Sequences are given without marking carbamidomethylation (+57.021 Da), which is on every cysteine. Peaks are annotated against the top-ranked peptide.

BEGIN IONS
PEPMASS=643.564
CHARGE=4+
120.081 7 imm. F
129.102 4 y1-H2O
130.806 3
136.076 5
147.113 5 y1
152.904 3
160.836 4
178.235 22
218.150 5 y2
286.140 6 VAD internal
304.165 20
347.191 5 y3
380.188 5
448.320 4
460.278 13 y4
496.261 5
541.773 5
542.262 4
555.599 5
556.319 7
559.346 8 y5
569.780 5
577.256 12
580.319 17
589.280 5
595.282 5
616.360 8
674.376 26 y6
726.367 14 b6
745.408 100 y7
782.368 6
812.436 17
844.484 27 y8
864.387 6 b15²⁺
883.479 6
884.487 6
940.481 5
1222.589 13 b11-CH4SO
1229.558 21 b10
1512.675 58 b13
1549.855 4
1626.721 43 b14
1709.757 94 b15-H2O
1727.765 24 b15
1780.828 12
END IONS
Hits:
  HGFIRDPVCM[+15.9949]GPENTVADVLEAK [0.99]
Chemical formula: C110H175N31O36S2
Monoisotopic mass: 2570.2257 Da
Intensity explained: 71%
Backbone bonds with an ion: 12 of 22
From protein: Inosine-5'-monophosphate dehydrogenase (LOC113508532, A0A7E5X472)
Position in protein: 107-129

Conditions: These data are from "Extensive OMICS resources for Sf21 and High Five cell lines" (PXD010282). The study covers Spodoptera frugiperda and Trichoplusia ni. Sample conditions: strain: High Five; material: cells; extract: tryptic peptides, high pH reversed-phase prefractionated; method: MaxQuant Andromeda peak list, HCD FTMS. Digestion was done with trypsin. Charge deconvolution was applied to those fragments whose charge was readable.